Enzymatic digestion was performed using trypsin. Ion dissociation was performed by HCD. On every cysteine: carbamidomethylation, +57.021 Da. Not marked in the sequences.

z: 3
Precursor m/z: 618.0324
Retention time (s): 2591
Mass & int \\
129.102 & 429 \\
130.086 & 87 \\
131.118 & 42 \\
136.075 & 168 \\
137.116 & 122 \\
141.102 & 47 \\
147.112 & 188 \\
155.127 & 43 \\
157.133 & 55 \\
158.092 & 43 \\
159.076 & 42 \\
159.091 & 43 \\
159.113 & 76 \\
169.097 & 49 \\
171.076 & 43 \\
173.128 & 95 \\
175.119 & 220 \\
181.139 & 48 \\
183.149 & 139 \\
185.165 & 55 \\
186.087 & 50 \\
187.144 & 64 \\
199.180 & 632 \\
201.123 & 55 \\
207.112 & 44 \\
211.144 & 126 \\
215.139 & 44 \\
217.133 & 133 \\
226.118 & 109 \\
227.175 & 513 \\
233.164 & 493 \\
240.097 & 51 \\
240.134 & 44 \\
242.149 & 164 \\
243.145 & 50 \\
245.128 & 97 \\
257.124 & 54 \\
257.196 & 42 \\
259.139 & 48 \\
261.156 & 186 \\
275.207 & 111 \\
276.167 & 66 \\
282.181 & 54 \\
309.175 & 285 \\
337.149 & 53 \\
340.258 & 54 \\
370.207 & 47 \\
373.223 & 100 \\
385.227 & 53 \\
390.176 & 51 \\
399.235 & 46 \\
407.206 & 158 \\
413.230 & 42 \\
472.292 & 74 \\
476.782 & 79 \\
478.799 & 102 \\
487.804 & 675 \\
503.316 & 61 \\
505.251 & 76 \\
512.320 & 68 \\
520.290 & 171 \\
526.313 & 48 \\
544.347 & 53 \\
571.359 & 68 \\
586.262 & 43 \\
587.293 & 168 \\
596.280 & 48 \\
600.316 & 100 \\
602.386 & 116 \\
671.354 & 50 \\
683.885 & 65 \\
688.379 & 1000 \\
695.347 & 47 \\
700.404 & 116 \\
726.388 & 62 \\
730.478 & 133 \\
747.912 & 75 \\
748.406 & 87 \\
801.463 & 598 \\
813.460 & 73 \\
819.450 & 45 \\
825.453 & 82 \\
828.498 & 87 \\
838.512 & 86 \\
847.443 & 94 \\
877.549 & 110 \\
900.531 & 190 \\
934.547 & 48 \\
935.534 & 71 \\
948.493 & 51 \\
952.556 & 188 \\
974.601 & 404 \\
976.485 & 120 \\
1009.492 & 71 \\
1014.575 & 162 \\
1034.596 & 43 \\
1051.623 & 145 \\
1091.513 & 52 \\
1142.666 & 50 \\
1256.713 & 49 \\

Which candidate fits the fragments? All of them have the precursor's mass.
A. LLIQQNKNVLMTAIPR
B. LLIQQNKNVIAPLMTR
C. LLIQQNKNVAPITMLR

B, peptide LLIQQNKNVIAPLMTR. Compare the matched b and y ions: 15 for A, 19 for B and 15 for C.

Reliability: secure
Assigned peaks: 141.10 [internal AP-CO] | 158.09 [y1-NH3+] | 169.10 [internal AP] | 175.12 [y1+] | 183.15 [internal PL-CO] | 199.18 [a2+] | 211.14 [internal PL] | 227.18 [b2+] | 242.15 [internal IQ] | 243.15 [internal NK] | 257.12 [internal QQ] | 259.14 [y2-NH3+] | 276.17 [y2+] | 282.18 [internal IAP] | 309.18 [y5++] | 340.26 [b3+] | 370.21 [internal IQQ] | 390.18 [y3-NH3+] | 407.21 [y3+] | 476.78 [b8++] | 520.29 [y4+] | 526.31 [b9++] | 600.32 [y5-NH3+] | 671.35 [y6-NH3+] | 683.89 [y12-H2O++] | 688.38 [y6+] | 747.91 [y13-H2O++] | 748.41 [y13-NH3++] | 801.46 [y7+] | 813.46 [y14++] | 838.51 [b7+] | 900.53 [y8+] | 934.55 [b8-H2O+] | 935.53 [b8-NH3+] | 952.56 [b8+] | 1014.58 [y9+] | 1034.60 [b9-NH3+] | 1051.62 [b9+] | 1142.67 [y10+] | 1256.71 [y11+]